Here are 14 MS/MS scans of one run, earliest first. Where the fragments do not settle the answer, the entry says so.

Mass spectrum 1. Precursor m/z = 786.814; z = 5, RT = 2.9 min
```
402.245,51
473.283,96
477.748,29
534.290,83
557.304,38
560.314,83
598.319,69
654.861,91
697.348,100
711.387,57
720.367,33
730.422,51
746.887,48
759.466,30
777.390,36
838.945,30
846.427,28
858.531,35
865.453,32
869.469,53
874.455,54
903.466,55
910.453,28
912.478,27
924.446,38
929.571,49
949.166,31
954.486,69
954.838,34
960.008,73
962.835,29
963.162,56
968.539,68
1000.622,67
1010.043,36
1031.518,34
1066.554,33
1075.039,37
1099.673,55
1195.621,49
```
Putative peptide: LGNQGLEEIIQLPLSAEESSQLAHSAAVIAEGISALNR isolated at M+1 - 25%; LGNQGLEEIIQLPLSAEESSQ(deam)LAHSAAVIAEGISALNR - 25%
A deamidated peptide is hard to tell from a heavier isotope of the unmodified one.
Annotated peaks for the leading candidate:
```
402.245,51 "y3"
473.283,96 "y4"
477.748,29 "?"
534.290,83 "?"
557.304,38 "?"
560.314,83 "y5"
598.319,69 "?"
654.861,91 "?"
697.348,100 "?"
711.387,57 "?"
720.367,33 "?"
730.422,51 "y7"
746.887,48 "?"
759.466,30 "?"
777.390,36 "?"
838.945,30 "?"
846.427,28 "?"
858.531,35 "?"
865.453,32 "?"
869.469,53 "?"
874.455,54 "y26^3+"
903.466,55 "?"
910.453,28 "?"
912.478,27 "?"
924.446,38 "?"
929.571,49 "?"
949.166,31 "?"
954.486,69 "b9"
954.838,34 "y28^3+"
960.008,73 "?"
962.835,29 "?"
963.162,56 "?"
968.539,68 "?"
1000.622,67 "?"
1010.043,36 "?"
1031.518,34 "?"
1066.554,33 "?"
1075.039,37 "?"
1099.673,55 "?"
1195.621,49 "b11"
```

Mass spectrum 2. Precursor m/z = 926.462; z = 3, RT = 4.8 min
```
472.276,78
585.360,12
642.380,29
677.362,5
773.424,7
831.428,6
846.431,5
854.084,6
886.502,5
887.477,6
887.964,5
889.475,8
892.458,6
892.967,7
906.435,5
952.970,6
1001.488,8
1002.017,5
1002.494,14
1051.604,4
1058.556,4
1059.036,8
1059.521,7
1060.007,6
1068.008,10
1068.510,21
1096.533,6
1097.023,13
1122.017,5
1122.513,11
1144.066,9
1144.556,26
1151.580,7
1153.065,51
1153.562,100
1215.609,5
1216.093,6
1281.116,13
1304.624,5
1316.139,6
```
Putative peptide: EKADTDLATN(deam)MAMVGAISAIMGIPDLK - 40%
Annotated peaks:
```
472.276,78 "y4"
585.360,12 "y5"
642.380,29 "y6"
677.362,5 "?"
773.424,7 "y7"
831.428,6 "?"
846.431,5 "?"
854.084,6 "?"
886.502,5 "y8"
887.477,6 "?"
887.964,5 "?"
889.475,8 "?"
892.458,6 "?"
892.967,7 "?"
906.435,5 "?"
952.970,6 "?"
1001.488,8 "?"
1002.017,5 "?"
1002.494,14 "?"
1051.604,4 "?"
1058.556,4 "?"
1059.036,8 "?"
1059.521,7 "?"
1060.007,6 "b21-NH3^2+"
1068.008,10 "?"
1068.510,21 "b21^2+"
1096.533,6 "?"
1097.023,13 "b22^2+"
1122.017,5 "?"
1122.513,11 "?"
1144.066,9 "?"
1144.556,26 "b23-H2O^2+"
1151.580,7 "?"
1153.065,51 "?"
1153.562,100 "b23^2+"
1215.609,5 "?"
1216.093,6 "y24-H2O^2+"
1281.116,13 "?"
1304.624,5 "?"
1316.139,6 "b26^2+"
```

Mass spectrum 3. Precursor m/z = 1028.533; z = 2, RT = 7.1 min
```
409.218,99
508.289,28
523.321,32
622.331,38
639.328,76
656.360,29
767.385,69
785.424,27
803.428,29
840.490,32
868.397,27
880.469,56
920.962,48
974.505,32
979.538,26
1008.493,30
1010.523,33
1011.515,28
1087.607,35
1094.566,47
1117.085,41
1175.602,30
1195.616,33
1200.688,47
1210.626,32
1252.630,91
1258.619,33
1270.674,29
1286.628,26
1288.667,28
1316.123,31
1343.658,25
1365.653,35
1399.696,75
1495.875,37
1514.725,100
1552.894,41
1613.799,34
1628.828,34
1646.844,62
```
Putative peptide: TLGGLVDFGTDVLQMVSFR isolated at M+1 - 99%
Modified residues: none | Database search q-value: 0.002
Annotated peaks:
```
409.218,99 "y3"
508.289,28 "y4"
523.321,32 "b6-H2O"
622.331,38 "?"
639.328,76 "y5"
656.360,29 "b7"
767.385,69 "y6"
785.424,27 "b8-H2O"
803.428,29 "b8"
840.490,32 "?"
868.397,27 "?"
880.469,56 "y7"
920.962,48 "y17^2+"
974.505,32 "?"
979.538,26 "y8"
1008.493,30 "?"
1010.523,33 "?"
1011.515,28 "?"
1087.607,35 "?"
1094.566,47 "y9"
1117.085,41 "?"
1175.602,30 "b12"
1195.616,33 "y10"
1200.688,47 "?"
1210.626,32 "?"
1252.630,91 "y11"
1258.619,33 "?"
1270.674,29 "b13-H2O"
1286.628,26 "?"
1288.667,28 "b13"
1316.123,31 "?"
1343.658,25 "?"
1365.653,35 "?"
1399.696,75 "y12"
1495.875,37 "?"
1514.725,100 "y13"
1552.894,41 "?"
1613.799,34 "y14"
1628.828,34 "b16-H2O"
1646.844,62 "b16"
```

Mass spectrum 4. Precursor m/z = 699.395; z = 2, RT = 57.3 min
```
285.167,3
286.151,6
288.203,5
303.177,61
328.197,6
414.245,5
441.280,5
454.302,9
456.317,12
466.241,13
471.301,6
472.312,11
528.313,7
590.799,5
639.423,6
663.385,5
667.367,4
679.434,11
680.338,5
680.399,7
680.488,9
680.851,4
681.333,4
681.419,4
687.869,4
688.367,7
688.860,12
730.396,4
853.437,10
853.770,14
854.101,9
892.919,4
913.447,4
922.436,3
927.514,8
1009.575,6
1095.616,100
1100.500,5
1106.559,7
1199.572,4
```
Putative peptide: VLAALAEVRGN(deam)QR - 55%
Annotated peaks:
```
285.167,3 "y2-H2O"
286.151,6 "y2-NH3"
288.203,5 "?"
303.177,61 "y2"
328.197,6 "?"
414.245,5 "?"
441.280,5 "?"
454.302,9 "?"
456.317,12 "?"
466.241,13 "?"
471.301,6 "?"
472.312,11 "?"
528.313,7 "?"
590.799,5 "?"
639.423,6 "?"
663.385,5 "?"
667.367,4 "?"
679.434,11 "?"
680.338,5 "?"
680.399,7 "?"
680.488,9 "?"
680.851,4 "?"
681.333,4 "?"
681.419,4 "?"
687.869,4 "?"
688.367,7 "?"
688.860,12 "?"
730.396,4 "y6"
853.437,10 "?"
853.770,14 "?"
854.101,9 "?"
892.919,4 "?"
913.447,4 "y8-NH3"
922.436,3 "?"
927.514,8 "?"
1009.575,6 "?"
1095.616,100 "b11"
1100.500,5 "?"
1106.559,7 "?"
1199.572,4 "?"
```

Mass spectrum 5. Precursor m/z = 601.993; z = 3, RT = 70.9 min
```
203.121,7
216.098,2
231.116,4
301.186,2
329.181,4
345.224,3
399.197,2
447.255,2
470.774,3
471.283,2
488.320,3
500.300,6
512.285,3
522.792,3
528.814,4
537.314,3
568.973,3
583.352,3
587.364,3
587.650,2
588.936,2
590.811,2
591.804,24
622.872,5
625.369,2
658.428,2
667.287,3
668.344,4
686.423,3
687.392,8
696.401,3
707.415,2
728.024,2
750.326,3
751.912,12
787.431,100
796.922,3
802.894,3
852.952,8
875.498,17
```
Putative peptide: VMAQ(deam)EAIQFVKPSNIK - 90%
Modified residues: deamidation on Q4 | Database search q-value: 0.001
Annotated peaks:
```
203.121,7 "a2"
216.098,2 "?"
231.116,4 "b2"
301.186,2 "?"
329.181,4 "?"
345.224,3 "?"
399.197,2 "?"
447.255,2 "?"
470.774,3 "?"
471.283,2 "?"
488.320,3 "?"
500.300,6 "?"
512.285,3 "?"
522.792,3 "?"
528.814,4 "?"
537.314,3 "?"
568.973,3 "y15^3+"
583.352,3 "?"
587.364,3 "?"
587.650,2 "?"
588.936,2 "?"
590.811,2 "?"
591.804,24 "?"
622.872,5 "y11^2+"
625.369,2 "?"
658.428,2 "?"
667.287,3 "?"
668.344,4 "?"
686.423,3 "y6"
687.392,8 "y12^2+"
696.401,3 "?"
707.415,2 "?"
728.024,2 "?"
750.326,3 "?"
751.912,12 "y13^2+"
787.431,100 "y14^2+"
796.922,3 "?"
802.894,3 "?"
852.952,8 "y15^2+"
875.498,17 "?"
```

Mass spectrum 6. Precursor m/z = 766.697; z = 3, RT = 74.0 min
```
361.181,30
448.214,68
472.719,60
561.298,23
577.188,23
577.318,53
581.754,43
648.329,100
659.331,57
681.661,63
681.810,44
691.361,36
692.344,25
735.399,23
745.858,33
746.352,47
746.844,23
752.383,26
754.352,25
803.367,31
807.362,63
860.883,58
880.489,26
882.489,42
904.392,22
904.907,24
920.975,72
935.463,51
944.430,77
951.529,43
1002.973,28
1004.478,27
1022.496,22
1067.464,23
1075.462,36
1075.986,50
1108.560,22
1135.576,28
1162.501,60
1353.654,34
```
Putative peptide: YREMLLESISMHDDSITEK isolated at M+1 - 99%
Modified residues: none | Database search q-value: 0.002
Annotated peaks:
```
361.181,30 "?"
448.214,68 "?"
472.719,60 "y8^2+"
561.298,23 "?"
577.188,23 "?"
577.318,53 "y5"
581.754,43 "y10^2+"
648.329,100 "?"
659.331,57 "?"
681.661,63 "?"
681.810,44 "y12^2+"
691.361,36 "?"
692.344,25 "y6"
735.399,23 "?"
745.858,33 "b12^2+"
746.352,47 "?"
746.844,23 "?"
752.383,26 "?"
754.352,25 "?"
803.367,31 "b13^2+"
807.362,63 "y7"
860.883,58 "b14^2+"
880.489,26 "?"
882.489,42 "?"
904.392,22 "b15^2+"
904.907,24 "?"
920.975,72 "?"
935.463,51 "b7"
944.430,77 "y8"
951.529,43 "?"
1002.973,28 "?"
1004.478,27 "b8-H2O"
1022.496,22 "b8"
1067.464,23 "b18-NH3^2+"
1075.462,36 "y9"
1075.986,50 "b18^2+"
1108.560,22 "?"
1135.576,28 "b9"
1162.501,60 "y10"
1353.654,34 "b11"
```

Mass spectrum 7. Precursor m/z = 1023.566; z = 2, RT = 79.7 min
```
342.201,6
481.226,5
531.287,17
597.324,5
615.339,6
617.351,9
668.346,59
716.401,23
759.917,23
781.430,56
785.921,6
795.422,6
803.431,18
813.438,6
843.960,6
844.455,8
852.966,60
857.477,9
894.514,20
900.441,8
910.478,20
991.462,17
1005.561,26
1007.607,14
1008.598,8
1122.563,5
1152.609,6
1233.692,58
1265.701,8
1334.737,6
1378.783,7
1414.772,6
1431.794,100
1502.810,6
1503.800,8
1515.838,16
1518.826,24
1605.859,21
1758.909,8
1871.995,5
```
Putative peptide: LLDVSSPTPQ(deam)LIIHNEIR - 55%
Annotated peaks:
```
342.201,6 "b3"
481.226,5 "?"
531.287,17 "y4"
597.324,5 "b6-H2O"
615.339,6 "b6"
617.351,9 "y10^2+"
668.346,59 "y5"
716.401,23 "y12^2+"
759.917,23 "y13^2+"
781.430,56 "y6"
785.921,6 "?"
795.422,6 "b8-H2O"
803.431,18 "y14^2+"
813.438,6 "b8"
843.960,6 "y15-H2O^2+"
844.455,8 "y15-NH3^2+"
852.966,60 "y15^2+"
857.477,9 "?"
894.514,20 "y7"
900.441,8 "?"
910.478,20 "b9"
991.462,17 "?"
1005.561,26 "?"
1007.607,14 "y8"
1008.598,8 "?"
1122.563,5 "?"
1152.609,6 "b11"
1233.692,58 "y10"
1265.701,8 "b12"
1334.737,6 "y11"
1378.783,7 "b13"
1414.772,6 "y12-NH3"
1431.794,100 "y12"
1502.810,6 "?"
1503.800,8 "?"
1515.838,16 "b14"
1518.826,24 "y13"
1605.859,21 "y14"
1758.909,8 "b16"
1871.995,5 "b17"
```

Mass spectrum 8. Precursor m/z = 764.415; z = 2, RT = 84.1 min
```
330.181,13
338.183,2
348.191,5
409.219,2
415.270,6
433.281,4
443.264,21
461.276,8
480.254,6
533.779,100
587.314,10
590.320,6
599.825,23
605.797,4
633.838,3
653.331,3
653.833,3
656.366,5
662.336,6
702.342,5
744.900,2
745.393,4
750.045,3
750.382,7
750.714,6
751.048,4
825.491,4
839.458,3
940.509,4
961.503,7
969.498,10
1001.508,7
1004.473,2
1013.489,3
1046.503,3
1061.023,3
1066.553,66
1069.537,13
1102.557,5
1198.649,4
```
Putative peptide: IFSLPPGLDPESVR isolated at M+1 - 90%
Modified residues: none | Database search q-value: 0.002
Annotated peaks:
```
330.181,13 "b3-H2O"
338.183,2 "?"
348.191,5 "b3"
409.219,2 "?"
415.270,6 "?"
433.281,4 "a4"
443.264,21 "b4-H2O"
461.276,8 "b4"
480.254,6 "?"
533.779,100 "y10^2+"
587.314,10 "y5"
590.320,6 "y11^2+"
599.825,23 "?"
605.797,4 "?"
633.838,3 "y12^2+"
653.331,3 "?"
653.833,3 "?"
656.366,5 "?"
662.336,6 "?"
702.342,5 "y6"
744.900,2 "?"
745.393,4 "?"
750.045,3 "?"
750.382,7 "?"
750.714,6 "?"
751.048,4 "?"
825.491,4 "b8"
839.458,3 "?"
940.509,4 "b9"
961.503,7 "?"
969.498,10 "y9"
1001.508,7 "?"
1004.473,2 "?"
1013.489,3 "?"
1046.503,3 "?"
1061.023,3 "?"
1066.553,66 "y10"
1069.537,13 "?"
1102.557,5 "?"
1198.649,4 "?"
```

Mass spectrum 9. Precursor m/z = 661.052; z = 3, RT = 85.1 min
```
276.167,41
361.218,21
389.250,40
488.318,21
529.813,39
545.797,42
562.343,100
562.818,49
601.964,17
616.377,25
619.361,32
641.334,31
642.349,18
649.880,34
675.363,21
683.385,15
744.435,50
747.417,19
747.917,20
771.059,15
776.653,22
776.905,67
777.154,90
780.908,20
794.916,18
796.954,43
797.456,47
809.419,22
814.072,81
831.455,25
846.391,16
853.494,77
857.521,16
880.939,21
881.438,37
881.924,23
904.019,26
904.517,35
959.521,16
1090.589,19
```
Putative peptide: LLRDLQ(deam)PSSLLQQSILR - 65%
Annotated peaks:
```
276.167,41 "?"
361.218,21 "?"
389.250,40 "?"
488.318,21 "y4"
529.813,39 "?"
545.797,42 "?"
562.343,100 "?"
562.818,49 "b10^2+"
601.964,17 "?"
616.377,25 "y5"
619.361,32 "b11^2+"
641.334,31 "?"
642.349,18 "?"
649.880,34 "?"
675.363,21 "?"
683.385,15 "b12^2+"
744.435,50 "y6"
747.417,19 "b13^2+"
747.917,20 "b13^2+ 13C"
771.059,15 "?"
776.653,22 "?"
776.905,67 "?"
777.154,90 "?"
780.908,20 "?"
794.916,18 "?"
796.954,43 "?"
797.456,47 "?"
809.419,22 "?"
814.072,81 "?"
831.455,25 "?"
846.391,16 "?"
853.494,77 "?"
857.521,16 "y7"
880.939,21 "?"
881.438,37 "?"
881.924,23 "?"
904.019,26 "b16^2+"
904.517,35 "b16^2+ 13C"
959.521,16 "?"
1090.589,19 "?"
```

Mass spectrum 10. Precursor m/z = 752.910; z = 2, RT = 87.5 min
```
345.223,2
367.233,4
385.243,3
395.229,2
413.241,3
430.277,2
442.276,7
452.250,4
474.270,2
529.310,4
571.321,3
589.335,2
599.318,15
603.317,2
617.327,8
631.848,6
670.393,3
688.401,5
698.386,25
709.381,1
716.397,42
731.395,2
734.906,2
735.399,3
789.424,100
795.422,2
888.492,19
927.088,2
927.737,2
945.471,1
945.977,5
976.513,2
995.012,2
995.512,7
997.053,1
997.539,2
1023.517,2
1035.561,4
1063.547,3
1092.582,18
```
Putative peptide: Q(deam)LGIGFVPYSPLGR - 99%
Modified residues: deamidation on Q1 | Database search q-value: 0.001
Annotated peaks:
```
345.223,2 "y3"
367.233,4 "?"
385.243,3 "a4"
395.229,2 "b4-H2O"
413.241,3 "b4"
430.277,2 "?"
442.276,7 "y4"
452.250,4 "b5-H2O"
474.270,2 "?"
529.310,4 "y5"
571.321,3 "?"
589.335,2 "a6"
599.318,15 "b6-H2O"
603.317,2 "?"
617.327,8 "b6"
631.848,6 "y12^2+"
670.393,3 "?"
688.401,5 "a7"
698.386,25 "b7-H2O"
709.381,1 "?"
716.397,42 "b7"
731.395,2 "?"
734.906,2 "?"
735.399,3 "?"
789.424,100 "y7"
795.422,2 "?"
888.492,19 "y8"
927.088,2 "?"
927.737,2 "?"
945.471,1 "?"
945.977,5 "?"
976.513,2 "b9"
995.012,2 "?"
995.512,7 "?"
997.053,1 "?"
997.539,2 "?"
1023.517,2 "?"
1035.561,4 "y9"
1063.547,3 "b10"
1092.582,18 "y10"
```

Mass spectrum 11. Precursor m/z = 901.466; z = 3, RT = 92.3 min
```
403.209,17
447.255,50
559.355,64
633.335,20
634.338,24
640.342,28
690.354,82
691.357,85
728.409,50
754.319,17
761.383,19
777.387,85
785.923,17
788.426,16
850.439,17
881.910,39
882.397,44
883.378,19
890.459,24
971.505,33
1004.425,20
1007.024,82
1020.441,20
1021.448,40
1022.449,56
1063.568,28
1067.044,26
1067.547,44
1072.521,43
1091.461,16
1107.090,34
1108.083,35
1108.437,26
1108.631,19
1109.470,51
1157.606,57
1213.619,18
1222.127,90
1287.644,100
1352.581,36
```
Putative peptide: KMETSLAQ(deam)LEDMALVNRPDLLSAR - 85%
Modified residues: deamidation on Q8 | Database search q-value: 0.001
Annotated peaks:
```
403.209,17 "?"
447.255,50 "?"
559.355,64 "y5"
633.335,20 "?"
634.338,24 "?"
640.342,28 "?"
690.354,82 "b6"
691.357,85 "?"
728.409,50 "y13^2+"
754.319,17 "?"
761.383,19 "b7"
777.387,85 "?"
785.923,17 "y14^2+"
788.426,16 "?"
850.439,17 "y15^2+"
881.910,39 "?"
882.397,44 "?"
883.378,19 "?"
890.459,24 "?"
971.505,33 "y17^2+"
1004.425,20 "?"
1007.024,82 "y18^2+"
1020.441,20 "?"
1021.448,40 "?"
1022.449,56 "?"
1063.568,28 "y19^2+"
1067.044,26 "?"
1067.547,44 "?"
1072.521,43 "b19^2+"
1091.461,16 "?"
1107.090,34 "y20^2+"
1108.083,35 "?"
1108.437,26 "?"
1108.631,19 "?"
1109.470,51 "?"
1157.606,57 "y21^2+"
1213.619,18 "y22-NH3^2+"
1222.127,90 "y22^2+"
1287.644,100 "y23^2+"
1352.581,36 "?"
```

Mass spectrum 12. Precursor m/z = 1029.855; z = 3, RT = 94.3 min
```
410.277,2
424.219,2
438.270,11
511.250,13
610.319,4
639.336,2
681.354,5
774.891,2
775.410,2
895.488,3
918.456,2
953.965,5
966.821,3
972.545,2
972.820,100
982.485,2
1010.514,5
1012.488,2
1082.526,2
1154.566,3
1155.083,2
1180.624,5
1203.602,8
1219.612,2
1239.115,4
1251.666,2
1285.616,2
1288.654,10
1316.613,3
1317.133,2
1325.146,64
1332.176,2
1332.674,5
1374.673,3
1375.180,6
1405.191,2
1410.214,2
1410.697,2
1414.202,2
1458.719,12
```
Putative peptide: GIPAVPFELNESHFPAEAGLDTLAVSYNK isolated at M+1 - 99%
Modified residues: none | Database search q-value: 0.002
Annotated peaks:
```
410.277,2 "a5"
424.219,2 "y3"
438.270,11 "b5"
511.250,13 "y4"
610.319,4 "y5"
639.336,2 "?"
681.354,5 "y6"
774.891,2 "y15^2+"
775.410,2 "?"
895.488,3 "y8"
918.456,2 "b17^2+"
953.965,5 "b18^2+"
966.821,3 "?"
972.545,2 "?"
972.820,100 "y27^3+"
982.485,2 "b19^2+"
1010.514,5 "y9"
1012.488,2 "?"
1082.526,2 "?"
1154.566,3 "?"
1155.083,2 "?"
1180.624,5 "y11"
1203.602,8 "b23^2+"
1219.612,2 "?"
1239.115,4 "b24^2+"
1251.666,2 "y12"
1285.616,2 "?"
1288.654,10 "b25^2+"
1316.613,3 "y24-NH3^2+"
1317.133,2 "?"
1325.146,64 "y24^2+"
1332.176,2 "b26^2+"
1332.674,5 "b26^2+ 13C"
1374.673,3 "y25^2+"
1375.180,6 "y25^2+ 13C"
1405.191,2 "b27-NH3^2+"
1410.214,2 "y26^2+"
1410.697,2 "?"
1414.202,2 "?"
1458.719,12 "y27^2+"
```

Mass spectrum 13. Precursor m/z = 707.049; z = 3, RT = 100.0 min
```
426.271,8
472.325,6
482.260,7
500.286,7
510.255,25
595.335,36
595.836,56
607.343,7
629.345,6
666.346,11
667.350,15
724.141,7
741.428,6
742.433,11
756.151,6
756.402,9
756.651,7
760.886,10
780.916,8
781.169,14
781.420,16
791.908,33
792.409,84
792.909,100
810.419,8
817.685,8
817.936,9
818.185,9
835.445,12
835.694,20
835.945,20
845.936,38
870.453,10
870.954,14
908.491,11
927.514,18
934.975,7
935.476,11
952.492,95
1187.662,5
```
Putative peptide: FQPVFVGEPSVEDTIAILR isolated at M+2 - 55%
Annotated peaks:
```
426.271,8 "?"
472.325,6 "y4"
482.260,7 "?"
500.286,7 "?"
510.255,25 "?"
595.335,36 "?"
595.836,56 "?"
607.343,7 "y11^2+"
629.345,6 "?"
666.346,11 "?"
667.350,15 "?"
724.141,7 "?"
741.428,6 "?"
742.433,11 "?"
756.151,6 "?"
756.402,9 "?"
756.651,7 "?"
760.886,10 "?"
780.916,8 "?"
781.169,14 "?"
781.420,16 "?"
791.908,33 "?"
792.409,84 "?"
792.909,100 "?"
810.419,8 "?"
817.685,8 "?"
817.936,9 "?"
818.185,9 "?"
835.445,12 "?"
835.694,20 "?"
835.945,20 "?"
845.936,38 "?"
870.453,10 "?"
870.954,14 "?"
908.491,11 "?"
927.514,18 "?"
934.975,7 "?"
935.476,11 "?"
952.492,95 "?"
1187.662,5 "?"
```

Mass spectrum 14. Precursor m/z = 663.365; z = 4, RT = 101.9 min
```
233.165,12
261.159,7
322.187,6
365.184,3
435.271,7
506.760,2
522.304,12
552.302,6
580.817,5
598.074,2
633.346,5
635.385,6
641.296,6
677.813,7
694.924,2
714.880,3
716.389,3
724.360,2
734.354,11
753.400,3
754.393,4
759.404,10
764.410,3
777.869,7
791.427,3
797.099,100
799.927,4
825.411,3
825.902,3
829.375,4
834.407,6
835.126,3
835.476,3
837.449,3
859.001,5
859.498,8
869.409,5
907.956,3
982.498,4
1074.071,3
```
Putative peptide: no confident match

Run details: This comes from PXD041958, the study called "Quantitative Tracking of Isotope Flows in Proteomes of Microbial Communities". enzyme=trypsin. MS2 spectra: CID, acquired on LTQ Orbitrap Velos.